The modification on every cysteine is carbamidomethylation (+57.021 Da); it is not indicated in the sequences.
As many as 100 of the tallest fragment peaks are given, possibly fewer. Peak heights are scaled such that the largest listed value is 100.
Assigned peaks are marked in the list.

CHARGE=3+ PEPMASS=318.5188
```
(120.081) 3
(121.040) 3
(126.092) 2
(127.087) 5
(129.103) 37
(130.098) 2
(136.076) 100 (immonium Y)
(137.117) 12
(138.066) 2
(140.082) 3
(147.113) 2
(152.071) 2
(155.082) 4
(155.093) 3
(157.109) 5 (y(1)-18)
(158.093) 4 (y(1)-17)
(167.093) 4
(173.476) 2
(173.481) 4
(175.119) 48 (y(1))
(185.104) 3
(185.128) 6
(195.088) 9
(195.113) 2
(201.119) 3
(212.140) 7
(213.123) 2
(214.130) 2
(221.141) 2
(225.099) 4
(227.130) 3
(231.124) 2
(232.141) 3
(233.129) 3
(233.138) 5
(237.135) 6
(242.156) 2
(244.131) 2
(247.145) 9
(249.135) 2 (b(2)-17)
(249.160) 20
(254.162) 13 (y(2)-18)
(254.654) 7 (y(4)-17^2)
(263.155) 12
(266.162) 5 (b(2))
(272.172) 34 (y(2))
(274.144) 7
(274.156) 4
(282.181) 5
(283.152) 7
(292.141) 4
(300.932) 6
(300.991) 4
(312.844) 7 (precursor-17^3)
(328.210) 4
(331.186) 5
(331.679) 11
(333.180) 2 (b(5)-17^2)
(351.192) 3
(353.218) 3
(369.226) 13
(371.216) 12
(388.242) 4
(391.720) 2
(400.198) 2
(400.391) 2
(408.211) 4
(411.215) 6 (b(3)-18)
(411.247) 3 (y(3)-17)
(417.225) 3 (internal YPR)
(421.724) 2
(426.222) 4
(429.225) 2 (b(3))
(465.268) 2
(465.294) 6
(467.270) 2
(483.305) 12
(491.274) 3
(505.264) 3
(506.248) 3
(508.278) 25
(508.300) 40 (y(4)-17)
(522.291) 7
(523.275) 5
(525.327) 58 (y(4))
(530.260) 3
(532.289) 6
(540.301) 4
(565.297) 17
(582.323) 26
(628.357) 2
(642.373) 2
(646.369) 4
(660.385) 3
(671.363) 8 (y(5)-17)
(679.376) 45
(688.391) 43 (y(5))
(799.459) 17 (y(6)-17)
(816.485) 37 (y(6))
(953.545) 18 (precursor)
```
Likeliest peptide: HKYPRPR
Assignment confidence: 99%
Could also be: none in contention
Elemental formula: C43H68N16O9; Monoisotopic mass: 952.5355 Da; Intensity explained: 49%; Bonds covered: 5 of 6; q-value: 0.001; Source protein: Ubiquinol-cytochrome c reductase complex assembly factor 2 (UQCC2, Q9BRT2); Measured neutral mass: 952.535 Da; Residues whose order the peaks leave open: P4-R5

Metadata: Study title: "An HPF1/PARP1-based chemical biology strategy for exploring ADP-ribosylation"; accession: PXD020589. Origin (species): Homo sapiens. The study develops a chemoenzymatic method, based on the HPF1/PARP1 serine ADP-ribosylation writer complex, to make site-specifically ADP-ribosylated peptides and uses them to raise antibodies against mono-ADP-ribosylation. The antibodies and SILAC proteomics with or without PARG treatment are used to map mono- and poly-ADP-ribosylation sites on histones, PARP1 and U2OS cell proteins after DNA damage. The proteins were cleaved with trypsin. Where isotope peaks gave a fragment's charge, it was converted to its singly charged m/z.